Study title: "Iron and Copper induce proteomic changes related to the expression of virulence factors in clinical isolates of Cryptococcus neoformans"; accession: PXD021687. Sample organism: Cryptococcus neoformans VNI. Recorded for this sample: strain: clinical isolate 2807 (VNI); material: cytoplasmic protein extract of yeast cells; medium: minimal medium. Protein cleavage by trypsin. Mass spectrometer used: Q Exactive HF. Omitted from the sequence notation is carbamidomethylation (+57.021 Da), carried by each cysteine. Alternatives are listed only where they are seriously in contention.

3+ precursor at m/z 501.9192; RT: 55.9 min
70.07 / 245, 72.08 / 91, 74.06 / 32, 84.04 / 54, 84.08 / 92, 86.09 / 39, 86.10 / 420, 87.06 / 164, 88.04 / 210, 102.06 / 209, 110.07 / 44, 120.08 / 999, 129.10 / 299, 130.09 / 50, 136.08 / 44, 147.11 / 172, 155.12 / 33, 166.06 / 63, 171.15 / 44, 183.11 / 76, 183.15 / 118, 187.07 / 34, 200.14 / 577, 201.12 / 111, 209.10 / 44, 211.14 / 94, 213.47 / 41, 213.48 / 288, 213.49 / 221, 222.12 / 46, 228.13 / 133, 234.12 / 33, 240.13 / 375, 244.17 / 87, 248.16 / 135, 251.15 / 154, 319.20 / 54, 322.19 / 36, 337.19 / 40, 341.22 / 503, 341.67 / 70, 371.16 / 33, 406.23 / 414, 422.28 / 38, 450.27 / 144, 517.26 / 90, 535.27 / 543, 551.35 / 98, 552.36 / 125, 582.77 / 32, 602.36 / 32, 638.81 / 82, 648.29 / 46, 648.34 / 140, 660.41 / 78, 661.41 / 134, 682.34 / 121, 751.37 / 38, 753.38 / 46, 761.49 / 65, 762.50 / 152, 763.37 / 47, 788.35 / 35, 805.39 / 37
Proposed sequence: NLIHASDAFESATK (prob. 99%)
Elemental formula: C65H102N18O23
Calculated monoisotopic mass: 1502.7365 Da
Error: -0.5 ppm
Matched intensity: 64%
Bonds covered: 9 of 13
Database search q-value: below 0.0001
Residues the ladder does not order: N1-L2, H4-D7
Peak labels:
147.11 y1
74.06 y1^2
248.16 y2
319.20 y3
406.23 y4
535.27 y5
682.34 y6
341.67 y6^2
753.38 y7
638.81 y12^2
228.13 b2
341.22 b3
751.37 b7
129.10 y1-H2O
130.09 y1-NH3
517.26 y5-H2O
805.39 b8-NH3
87.06 a1
200.14 a2
187.07 int. DA
209.10 int. HA
251.15 int. IH
322.19 int. IHA
84.04 imm E-H2O
84.08 imm K-NH3
86.10 imm L/I
88.04 imm D
102.06 imm E
110.07 imm H
120.08 imm F